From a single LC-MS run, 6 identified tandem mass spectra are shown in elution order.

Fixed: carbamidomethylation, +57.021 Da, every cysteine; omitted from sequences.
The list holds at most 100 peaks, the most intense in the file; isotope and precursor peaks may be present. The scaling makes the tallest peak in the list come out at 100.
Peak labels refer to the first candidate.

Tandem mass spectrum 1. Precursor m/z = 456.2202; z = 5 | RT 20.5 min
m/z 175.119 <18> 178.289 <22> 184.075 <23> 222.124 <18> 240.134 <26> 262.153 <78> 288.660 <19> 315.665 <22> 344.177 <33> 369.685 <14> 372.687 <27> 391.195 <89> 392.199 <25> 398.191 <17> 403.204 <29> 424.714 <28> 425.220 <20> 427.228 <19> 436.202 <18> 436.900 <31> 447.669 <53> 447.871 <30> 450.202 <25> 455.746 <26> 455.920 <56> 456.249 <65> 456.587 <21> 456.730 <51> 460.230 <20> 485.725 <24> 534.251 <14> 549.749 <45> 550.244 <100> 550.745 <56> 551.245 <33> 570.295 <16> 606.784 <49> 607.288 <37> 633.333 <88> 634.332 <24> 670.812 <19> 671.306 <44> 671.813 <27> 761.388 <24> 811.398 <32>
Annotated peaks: 175.12: y1 +R, 262.15: y2 +S, 391.20: y3 +E, 633.33: y4 +K(gg), 761.39: y5 +Q, 424.71: y6^2 +S, 460.23: y7^2 +A, 372.69: y5-NH3^2, 240.13: b2-NH3, 403.20: b3-NH3, 450.20: b7-NH3^2, 485.73: b8-NH3^2, 549.75: b9-H2O^2, 550.24: b9-NH3^2, 606.78: b10-NH3^2, 670.81: b11-H2O^2, 671.31: b11-NH3^2, 392.20: y3 13C, 550.75: b9-NH3^2 13C, 551.25: b9-NH3^2 13C2, 607.29: b10-NH3^2 13C, 634.33: y4 13C, 671.81: b11-NH3^2 13C
Top hit: QKYEETHAELEASQK(gg)ESR
Chance of being right: 0.90

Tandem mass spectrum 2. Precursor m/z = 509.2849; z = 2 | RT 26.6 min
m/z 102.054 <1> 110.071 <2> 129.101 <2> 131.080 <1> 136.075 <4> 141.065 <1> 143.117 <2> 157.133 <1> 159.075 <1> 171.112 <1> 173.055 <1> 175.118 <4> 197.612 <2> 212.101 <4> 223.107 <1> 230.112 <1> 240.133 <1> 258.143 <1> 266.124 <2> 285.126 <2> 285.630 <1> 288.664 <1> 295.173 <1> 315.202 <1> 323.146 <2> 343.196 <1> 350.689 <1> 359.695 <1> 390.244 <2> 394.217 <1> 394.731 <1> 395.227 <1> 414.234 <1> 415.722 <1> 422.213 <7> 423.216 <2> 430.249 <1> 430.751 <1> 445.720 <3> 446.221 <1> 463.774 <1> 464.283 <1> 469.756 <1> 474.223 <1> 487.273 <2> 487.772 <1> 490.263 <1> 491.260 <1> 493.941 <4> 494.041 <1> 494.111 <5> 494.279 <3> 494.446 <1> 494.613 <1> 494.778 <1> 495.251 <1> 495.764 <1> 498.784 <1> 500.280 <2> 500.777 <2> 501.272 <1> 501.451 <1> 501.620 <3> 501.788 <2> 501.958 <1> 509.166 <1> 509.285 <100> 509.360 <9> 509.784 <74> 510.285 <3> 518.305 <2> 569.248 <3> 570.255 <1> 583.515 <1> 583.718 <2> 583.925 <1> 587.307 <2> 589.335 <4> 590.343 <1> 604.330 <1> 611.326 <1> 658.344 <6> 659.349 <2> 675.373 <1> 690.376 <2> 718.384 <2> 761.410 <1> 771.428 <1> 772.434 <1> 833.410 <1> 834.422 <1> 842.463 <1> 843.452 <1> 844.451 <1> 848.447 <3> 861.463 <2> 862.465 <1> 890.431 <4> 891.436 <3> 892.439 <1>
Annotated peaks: 175.12: y1 +R, 604.33: y4 +ICR, 675.37: y5 +A, 394.73: y6^2 +I, 430.25: y7^2 +A, 159.08: b2 +GT, 230.11: b3 +A, 343.20: b4 +I, 414.23: b5 +A, 843.45: b8 +ICR, 474.22: y3-NH3, 587.31: y4-NH3, 658.34: y5-NH3, 771.43: y6-NH3, 842.46: y7-NH3, 141.07: b2-H2O, 212.10: b3-H2O, 131.08: a2, 315.20: a4, 500.28: precursor-H2O^2, 500.78: precursor-NH3^2, 509.29: precursor^2, 430.75: y7^2 13C, 509.78: precursor^2 13C, 510.29: precursor^2 13C2, 659.35: y5-NH3 13C, 772.43: y6-NH3 13C, 844.45: b8 13C
Top hit: GTAIAICRR
Chance of being right: 0.98
Further peaks fit a co-eluting peptide: HQGVM(ox)VGM(ox)GQKDSYVGDEAQSKR (5+), giving 266.12: b2, 323.15: b3, 390.24: y3, 422.21: b4, 518.31: y4, 569.25: b5, 589.34: y5, 718.38: y6, 833.41: y7, 890.43: y8

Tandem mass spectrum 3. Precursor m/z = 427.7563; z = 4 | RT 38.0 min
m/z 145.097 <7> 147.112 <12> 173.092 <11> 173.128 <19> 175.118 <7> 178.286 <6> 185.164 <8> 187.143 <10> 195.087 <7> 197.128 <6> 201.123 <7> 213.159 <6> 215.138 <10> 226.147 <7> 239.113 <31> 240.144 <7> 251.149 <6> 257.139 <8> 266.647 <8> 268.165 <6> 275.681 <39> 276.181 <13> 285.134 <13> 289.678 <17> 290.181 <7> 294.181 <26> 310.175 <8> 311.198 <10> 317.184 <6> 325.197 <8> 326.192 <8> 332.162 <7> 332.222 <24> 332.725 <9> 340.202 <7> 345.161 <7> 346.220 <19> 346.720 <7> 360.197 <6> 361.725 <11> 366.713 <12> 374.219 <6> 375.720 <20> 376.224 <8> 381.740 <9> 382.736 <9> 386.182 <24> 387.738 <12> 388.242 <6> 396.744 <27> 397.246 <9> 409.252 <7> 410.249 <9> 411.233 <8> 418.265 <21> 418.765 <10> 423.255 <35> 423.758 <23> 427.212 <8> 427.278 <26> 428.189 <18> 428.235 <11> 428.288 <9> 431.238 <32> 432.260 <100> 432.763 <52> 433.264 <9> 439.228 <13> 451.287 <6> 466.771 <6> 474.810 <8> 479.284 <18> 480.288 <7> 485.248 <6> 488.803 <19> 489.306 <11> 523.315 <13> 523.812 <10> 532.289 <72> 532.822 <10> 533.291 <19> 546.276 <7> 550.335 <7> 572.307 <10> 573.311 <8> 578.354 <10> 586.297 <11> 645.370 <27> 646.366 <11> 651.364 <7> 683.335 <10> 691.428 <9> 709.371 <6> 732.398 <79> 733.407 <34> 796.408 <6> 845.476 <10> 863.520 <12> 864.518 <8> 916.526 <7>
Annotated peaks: 147.11: y1 +K, 294.18: y2 +F, 431.24: y3 +H, 532.29: y4 +T, 266.65: y4^2, 645.37: y5 +I, 732.40: y6 +S, 845.48: y7 +I, 423.26: y7^2, 916.53: y8 +A, 479.28: b4, 240.14: b4^2, 578.35: b5 +V, 289.68: b5^2, 691.43: b6 +I, 346.22: b6^2, 396.74: b7^2 +T, 863.52: b8 +A, 432.26: b8^2, 488.80: b9^2 +I, 325.20: b3-NH3, 387.74: b7-H2O^2, 523.32: b10-H2O^2, 451.29: a4, 145.10: int TA-CO, 173.09: int TA, 173.13: int IS-CO, 185.16: int VI-CO, 187.14: int IT-CO, 195.09: int GH, 197.13: int IT-H2O, 201.12: int IS, 213.16: int VI, 215.14: int IT, 239.11: int TH, 257.14: int HF-CO, 285.13: int HF, 386.18: int THF, 439.23: int SITH, 290.18: b5^2 13C, 346.72: b6^2 13C, 388.24: b7-H2O^2 13C, 397.25: b7^2 13C, 423.76: y7^2 13C, 432.76: b8^2 13C, 433.26: b8^2 13C2, 480.29: b4 13C, 489.31: b9^2 13C, 533.29: y4 13C, 733.41: y6 13C, 864.52: b8 13C
Top hit: RKGHVITAISITHFK
Chance of being right: 0.99

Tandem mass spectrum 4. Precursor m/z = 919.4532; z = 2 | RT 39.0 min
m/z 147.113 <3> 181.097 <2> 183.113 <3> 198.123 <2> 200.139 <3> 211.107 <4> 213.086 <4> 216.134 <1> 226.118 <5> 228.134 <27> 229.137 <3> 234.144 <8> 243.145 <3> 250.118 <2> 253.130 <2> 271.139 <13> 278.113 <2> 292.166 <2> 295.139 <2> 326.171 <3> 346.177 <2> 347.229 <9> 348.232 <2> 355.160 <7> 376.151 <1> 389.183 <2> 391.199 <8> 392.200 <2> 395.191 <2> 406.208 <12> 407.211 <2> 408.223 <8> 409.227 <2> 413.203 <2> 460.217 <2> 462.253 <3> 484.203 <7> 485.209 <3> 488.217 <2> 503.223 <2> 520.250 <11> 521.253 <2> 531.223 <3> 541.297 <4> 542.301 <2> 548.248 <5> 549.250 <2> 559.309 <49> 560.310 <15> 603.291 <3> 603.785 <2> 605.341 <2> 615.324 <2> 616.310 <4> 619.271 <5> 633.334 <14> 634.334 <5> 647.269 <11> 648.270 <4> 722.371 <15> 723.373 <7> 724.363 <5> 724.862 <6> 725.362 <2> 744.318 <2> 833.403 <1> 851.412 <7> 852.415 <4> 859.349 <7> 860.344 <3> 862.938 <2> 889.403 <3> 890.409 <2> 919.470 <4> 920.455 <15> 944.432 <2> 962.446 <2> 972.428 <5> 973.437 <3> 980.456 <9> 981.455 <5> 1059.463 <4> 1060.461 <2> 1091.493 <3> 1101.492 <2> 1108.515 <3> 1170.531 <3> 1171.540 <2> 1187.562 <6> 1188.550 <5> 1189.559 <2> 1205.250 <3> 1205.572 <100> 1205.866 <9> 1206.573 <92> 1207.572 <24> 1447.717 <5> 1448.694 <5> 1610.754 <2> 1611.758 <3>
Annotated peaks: 147.11: y1 +K, 234.14: y2 +S, 347.23: y3 +L, 462.25: y4 +D, 559.31: y5 +P, 722.37: y6 +Y, 851.41: y7 +E, 980.46: y8 +E, 1108.52: y9 +Q, 1205.57: y10 +P, 603.29: y10^2, 1447.72: y11 +K(gg), 724.36: y11^2, 1610.75: y12 +Y, 228.13: b2 +LN, 391.20: b3 +Y, 633.33: b4 +K(gg), 216.13: y2-H2O, 541.30: y5-H2O, 833.40: y7-H2O, 962.45: y8-H2O, 1091.49: y9-NH3, 1187.56: y10-H2O, 1188.55: y10-NH3, 211.11: b2-NH3, 615.32: b4-H2O, 616.31: b4-NH3, 200.14: a2, 605.34: a4, 198.12: int PQ-CO, 213.09: int PD, 226.12: int PQ, 250.12: int NY-CO, 278.11: int NY, 326.17: int PDL, 355.16: int PQE, 376.15: int YPD, 406.21: int YK(gg), 413.20: int PDLS, 484.20: int PQEE, 520.25: int NYK(gg), 647.27: int PQEEY, 744.32: int PQEEYP, 229.14: b2 13C, 348.23: y3 13C, 392.20: b3 13C, 407.21: int YK(gg) 13C, 485.21: int PQEE 13C, 521.25: int NYK(gg) 13C, 542.30: y5-H2O 13C, 560.31: y5 13C, 634.33: b4 13C, 648.27: int PQEEY 13C, 723.37: y6 13C, 724.86: y11^2 13C, 725.36: y11^2 13C2, 852.42: y7 13C, 981.46: y8 13C, 1189.56: y10-NH3 13C, 1206.57: y10 13C, 1207.57: y10 13C2, 1611.76: y12 13C
Top hit: LNYK(gg)PQEEYPDLSK
Chance of being right: 0.99

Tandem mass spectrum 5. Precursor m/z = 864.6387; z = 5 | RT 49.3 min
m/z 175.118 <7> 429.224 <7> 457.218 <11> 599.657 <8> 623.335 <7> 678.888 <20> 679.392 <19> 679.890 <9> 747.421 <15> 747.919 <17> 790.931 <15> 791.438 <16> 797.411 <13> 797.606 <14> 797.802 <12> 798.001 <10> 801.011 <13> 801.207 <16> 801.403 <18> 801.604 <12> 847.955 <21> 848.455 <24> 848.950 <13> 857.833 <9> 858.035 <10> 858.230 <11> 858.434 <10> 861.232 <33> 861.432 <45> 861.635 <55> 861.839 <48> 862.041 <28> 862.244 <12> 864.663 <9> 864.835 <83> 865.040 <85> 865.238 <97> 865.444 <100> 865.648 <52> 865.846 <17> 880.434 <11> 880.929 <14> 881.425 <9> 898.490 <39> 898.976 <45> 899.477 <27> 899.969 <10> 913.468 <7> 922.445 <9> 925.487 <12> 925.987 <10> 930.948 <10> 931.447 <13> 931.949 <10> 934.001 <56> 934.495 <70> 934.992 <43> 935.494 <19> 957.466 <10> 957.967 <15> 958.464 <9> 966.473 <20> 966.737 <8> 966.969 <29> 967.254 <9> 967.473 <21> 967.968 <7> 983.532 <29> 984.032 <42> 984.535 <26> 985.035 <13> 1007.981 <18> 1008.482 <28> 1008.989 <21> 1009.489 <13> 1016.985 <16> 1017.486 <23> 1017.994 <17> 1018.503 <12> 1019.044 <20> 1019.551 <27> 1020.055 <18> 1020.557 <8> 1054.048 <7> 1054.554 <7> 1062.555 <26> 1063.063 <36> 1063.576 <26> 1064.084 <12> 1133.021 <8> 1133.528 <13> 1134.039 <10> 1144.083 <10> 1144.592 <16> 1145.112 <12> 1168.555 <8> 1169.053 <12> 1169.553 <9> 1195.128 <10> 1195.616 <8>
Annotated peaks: 175.12: y1 +R, 678.89: y13^2, 747.42: y14^2 +H, 790.93: y15^2 +S, 847.96: y16^2 +N, 898.49: y17^2 +T, 934.00: y18^2 +A, 983.53: y19^2 +V, 1019.04: y20^2 +A, 1062.56: y21^2 +S, 1144.08: y22^2 +Y, 457.22: b4, 913.47: b8, 880.43: b15^2, 930.95: b16^2 +T, 966.47: b17^2 +A, 1016.99: b18^2 +T, 925.49: y18-NH3^2, 1054.05: y21-NH3^2, 922.45: b16-NH3^2, 957.47: b17-H2O^2, 957.97: b17-NH3^2, 1007.98: b18-H2O^2, 1008.48: b18-NH3^2, 1133.02: b20-H2O^2, 1133.53: b20-NH3^2, 1168.56: b21-H2O^2, 1169.05: b21-NH3^2, 429.22: a4, 861.23: precursor-NH3^5, 679.39: y13^2 13C, 679.89: y13^2 13C2, 747.92: y14^2 13C, 791.44: y15^2 13C, 848.46: y16^2 13C, 848.95: y16^2 13C2, 861.43: precursor-NH3^5 13C, 861.64: precursor-NH3^5 13C2, 861.84: precursor-NH3^5 13C3, 880.93: b15^2 13C, 881.43: b15^2 13C2, 925.99: y18-NH3^2 13C, 931.45: b16^2 13C, 931.95: b16^2 13C2, 934.50: y18^2 13C, 934.99: y18^2 13C2, 935.49: y18^2 13C3, 958.46: b17-NH3^2 13C, 966.97: b17^2 13C, 967.47: b17^2 13C2, 967.97: b17^2 13C3, 984.03: y19^2 13C, 984.54: y19^2 13C2, 985.04: y19^2 13C3, 1008.99: b18-NH3^2 13C, 1009.49: b18-NH3^2 13C2, 1017.49: b18^2 13C, 1017.99: b18^2 13C2, 1018.50: b18^2 13C3, 1019.55: y20^2 13C, 1020.06: y20^2 13C2, 1020.56: y20^2 13C3, 1054.55: y21-NH3^2 13C, 1063.06: y21^2 13C, 1134.04: b20-NH3^2 13C, 1144.59: y22^2 13C, 1169.55: b21-NH3^2 13C
Top hit: YGVHTLEINRANFEDTATYSAVATNSHGQVSTNAAVVVRR
Chance of being right: 0.90

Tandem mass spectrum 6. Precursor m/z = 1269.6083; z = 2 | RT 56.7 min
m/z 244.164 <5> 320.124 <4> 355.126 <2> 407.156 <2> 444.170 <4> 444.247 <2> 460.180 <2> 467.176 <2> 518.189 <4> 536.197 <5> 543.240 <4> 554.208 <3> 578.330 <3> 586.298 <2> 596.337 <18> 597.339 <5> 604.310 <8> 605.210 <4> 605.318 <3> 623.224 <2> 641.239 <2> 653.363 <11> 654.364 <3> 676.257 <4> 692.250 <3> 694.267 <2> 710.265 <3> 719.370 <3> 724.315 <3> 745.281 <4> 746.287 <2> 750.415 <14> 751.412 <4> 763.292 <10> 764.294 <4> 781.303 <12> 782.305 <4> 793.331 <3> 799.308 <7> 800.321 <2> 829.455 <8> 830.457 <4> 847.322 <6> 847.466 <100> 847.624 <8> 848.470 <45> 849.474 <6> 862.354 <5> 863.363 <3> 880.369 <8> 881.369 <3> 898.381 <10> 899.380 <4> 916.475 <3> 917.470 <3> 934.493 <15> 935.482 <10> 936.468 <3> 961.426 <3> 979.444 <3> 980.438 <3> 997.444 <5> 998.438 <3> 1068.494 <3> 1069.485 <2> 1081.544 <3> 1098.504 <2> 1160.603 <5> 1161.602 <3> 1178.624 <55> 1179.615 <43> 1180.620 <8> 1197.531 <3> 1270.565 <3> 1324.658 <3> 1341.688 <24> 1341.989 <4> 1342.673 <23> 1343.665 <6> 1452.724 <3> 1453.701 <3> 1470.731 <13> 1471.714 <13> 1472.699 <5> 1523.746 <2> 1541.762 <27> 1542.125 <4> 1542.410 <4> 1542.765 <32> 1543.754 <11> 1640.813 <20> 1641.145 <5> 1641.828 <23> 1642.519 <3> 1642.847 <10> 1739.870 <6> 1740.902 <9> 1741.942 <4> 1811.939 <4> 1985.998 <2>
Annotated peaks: 244.16: y2 +PK, 596.34: y6, 653.36: y7 +G, 750.42: y8 +P, 847.47: y9 +P, 934.49: y10 +S, 1178.62: y12 +PF, 1341.69: y13 +Y, 1470.73: y14 +E, 1541.76: y15 +A, 1640.81: y16 +V, 1739.87: y17 +V, 554.21: b5, 641.24: b6 +S, 799.31: b8 +SA, 898.38: b9 +V, 997.44: b10 +V, 1068.49: b11 +A, 1197.53: b12 +E, 578.33: y6-H2O, 829.46: y9-H2O, 916.48: y10-H2O, 917.47: y10-NH3, 1160.60: y12-H2O, 1324.66: y13-NH3, 1452.72: y14-H2O, 1453.70: y14-NH3, 1523.75: y15-H2O, 320.12: b3-H2O, 407.16: b4-H2O, 536.20: b5-H2O, 623.22: b6-H2O, 710.27: b7-H2O, 781.30: b8-H2O, 880.37: b9-H2O, 979.44: b10-H2O, 467.18: int SYSE, 597.34: y6 13C, 654.36: y7 13C, 751.41: y8 13C, 782.31: b8-H2O 13C, 830.46: y9-H2O 13C, 848.47: y9 13C, 849.47: y9 13C2, 881.37: b9-H2O 13C, 899.38: b9 13C, 1161.60: y12-H2O 13C, 1542.77: y15 13C, 1641.83: y16 13C
Top hit: SSYSESSAVVAEYPFSPPGPPGTPK
Chance of being right: 0.99

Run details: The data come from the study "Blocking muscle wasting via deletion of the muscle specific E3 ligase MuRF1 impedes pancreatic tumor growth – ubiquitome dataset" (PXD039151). The material is from Mus musculus. The sample: material: tibialis anterior muscle (pooled); extract: diGly (K-ε-GG) ubiquitin remnant peptide enrichment. The proteins had been digested by trypsin. The spectra come from Orbitrap Fusion Lumos, and fragmentation was by HCD.